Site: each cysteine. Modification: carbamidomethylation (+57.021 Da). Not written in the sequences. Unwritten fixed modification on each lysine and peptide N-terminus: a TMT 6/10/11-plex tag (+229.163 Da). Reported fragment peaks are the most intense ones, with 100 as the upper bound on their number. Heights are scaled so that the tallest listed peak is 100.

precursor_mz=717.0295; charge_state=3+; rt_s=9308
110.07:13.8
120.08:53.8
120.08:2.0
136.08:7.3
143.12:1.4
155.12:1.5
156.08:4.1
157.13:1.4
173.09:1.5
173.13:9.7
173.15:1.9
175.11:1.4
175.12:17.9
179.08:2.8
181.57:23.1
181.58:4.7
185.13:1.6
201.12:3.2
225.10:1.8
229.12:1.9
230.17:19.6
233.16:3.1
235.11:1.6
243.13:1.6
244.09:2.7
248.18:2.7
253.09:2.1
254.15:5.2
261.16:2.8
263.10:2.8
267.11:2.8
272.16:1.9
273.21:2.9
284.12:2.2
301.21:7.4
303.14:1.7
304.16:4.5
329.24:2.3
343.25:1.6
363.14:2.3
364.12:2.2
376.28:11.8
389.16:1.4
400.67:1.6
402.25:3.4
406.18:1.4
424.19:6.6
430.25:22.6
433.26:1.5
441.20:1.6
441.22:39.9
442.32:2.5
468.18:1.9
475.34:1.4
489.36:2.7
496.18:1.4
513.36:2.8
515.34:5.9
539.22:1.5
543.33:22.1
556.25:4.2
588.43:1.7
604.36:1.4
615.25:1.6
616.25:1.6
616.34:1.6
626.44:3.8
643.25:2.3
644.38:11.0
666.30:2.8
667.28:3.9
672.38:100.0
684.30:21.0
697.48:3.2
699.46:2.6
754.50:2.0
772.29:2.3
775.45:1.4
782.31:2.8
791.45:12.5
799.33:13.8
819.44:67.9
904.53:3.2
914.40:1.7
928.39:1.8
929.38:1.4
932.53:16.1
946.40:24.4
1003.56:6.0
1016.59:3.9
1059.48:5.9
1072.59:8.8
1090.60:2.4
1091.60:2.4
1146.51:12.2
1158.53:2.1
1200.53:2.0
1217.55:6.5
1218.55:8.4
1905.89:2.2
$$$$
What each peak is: {"y_1 +R": 175.12, "y_2 +E": 304.16, "y_3 +H": 441.22, "y_4 +D": 556.25, "y_5 +Q": 684.30, "y_6 +D": 799.33, "y_7 +F": 946.40, "y_8 +I": 1059.48, "y_9 +S": 1146.51, "y_10 +A": 1217.55, "b_1 +A": 301.21, "b_2 +E": 430.25, "b_3 +L": 543.33, "b_4 +E": 672.38, "b_5 +F": 819.44, "b_6 +L": 932.53, "b_7 +A": 1003.56, "b_8 +S": 1090.60, "y_3-NH3": 424.19, "y_4-NH3": 539.22, "y_5-H2O": 666.30, "y_5-NH3": 667.28, "y_6-NH3": 782.31, "y_7-H2O": 928.39, "y_7-NH3": 929.38, "y_10-NH3": 1200.53, "b_8-H2O": 1072.59, "a_1": 273.21, "a_2": 402.25, "a_3": 515.34, "a_4": 644.38, "a_5": 791.45, "a_6": 904.53, "LA-CO internal": 157.13, "SI-CO internal": 173.13, "LA internal": 185.13, "SI internal": 201.12, "DH-CO internal": 225.10, "FL-CO internal": 233.16, "FD-CO internal": 235.11, "EL internal": 243.13, "DQ internal": 244.09, "DH internal": 253.09, "LAS-H2O internal": 254.15, "FL internal": 261.16, "FD internal": 263.10, "HE internal": 267.11, "LAS internal": 272.16, "DQDH internal": 496.18, "immonium H": 110.07, "immonium F": 120.08, "tag ion": 230.17, "b_8 iso1": 1091.60, "y_10 iso1": 1218.55}
Plausible peptides:
  AELEFLASIFDQDHER (high)
Mass error: -1.1 ppm
Matched intensity: 82%
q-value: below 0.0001
Taxon: Mus musculus
Precursor neutral mass: 2148.067 Da

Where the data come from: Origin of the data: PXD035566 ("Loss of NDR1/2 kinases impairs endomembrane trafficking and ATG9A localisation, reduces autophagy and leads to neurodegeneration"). The specimen is from Mus musculus. Experimental condition: strain: C57BL/6J background; material: hippocampus; time: postnatal day 20; extract: total proteome (phospho-enrichment flow-through), high-pH reversed-phase fraction; tmt mix: 5 control and 5 Ndr1/2 double knockout hippocampi; fraction: high-pH fraction 4. The proteins were cleaved with trypsin. Measured on Orbitrap Eclipse (HCD).